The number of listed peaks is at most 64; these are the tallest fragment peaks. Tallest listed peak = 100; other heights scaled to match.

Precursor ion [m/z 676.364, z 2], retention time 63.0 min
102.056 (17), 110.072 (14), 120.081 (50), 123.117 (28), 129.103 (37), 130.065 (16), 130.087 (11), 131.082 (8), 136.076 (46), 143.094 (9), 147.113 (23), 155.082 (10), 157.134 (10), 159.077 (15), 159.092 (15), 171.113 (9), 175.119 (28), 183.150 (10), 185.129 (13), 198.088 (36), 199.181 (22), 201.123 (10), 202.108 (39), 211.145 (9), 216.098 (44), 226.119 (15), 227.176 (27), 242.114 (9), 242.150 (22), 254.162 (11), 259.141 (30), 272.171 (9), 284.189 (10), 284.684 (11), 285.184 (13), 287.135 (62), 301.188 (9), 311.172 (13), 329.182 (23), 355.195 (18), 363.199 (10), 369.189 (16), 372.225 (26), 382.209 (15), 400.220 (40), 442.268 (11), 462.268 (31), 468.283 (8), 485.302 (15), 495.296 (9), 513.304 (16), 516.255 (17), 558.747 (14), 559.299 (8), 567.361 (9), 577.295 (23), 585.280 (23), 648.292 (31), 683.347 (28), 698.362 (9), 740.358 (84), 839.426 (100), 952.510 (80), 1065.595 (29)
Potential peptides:
#1 ASGALLVYDVTSR - 0.99
Explained intensity: 59% | Cleavages seen: 10 of 12 | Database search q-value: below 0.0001 | From protein: Rab11B, RAB family GTPase (Rab11B, D7G6B4) | Position in protein: 97-109 | Taxon: Ectocarpus siliculosus
Peak identities:
175.119 → y1
363.199 → y3
462.268 → y4
577.295 → y5
740.358 → y6
839.426 → y7
952.510 → y8
1065.595 → y9
159.077 → b2
216.098 → b3
287.135 → b4
400.220 → b5
513.304 → b6
198.088 → b3-H2O
382.209 → b5-H2O
495.296 → b6-H2O
131.082 → a2
259.141 → a4
372.225 → a5
157.134 → internal AL-CO
185.129 → internal AL
199.181 → internal LL-CO
201.123 → internal VT
227.176 → internal LL
242.150 → internal GAL
329.182 → internal SGAL
136.076 → Imm-Y

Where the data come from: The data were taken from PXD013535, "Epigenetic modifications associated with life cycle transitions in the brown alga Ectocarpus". Sample organism: Ectocarpus siliculosus. Sample conditions: strain: Ec32; material: histones from isolated nuclei; extract: acid-extracted histones, SDS-PAGE gel band, protease digest. Digestion enzyme: trypsin. Tandem mass spectra were obtained on Q Exactive HF-X by means of HCD fragmentation.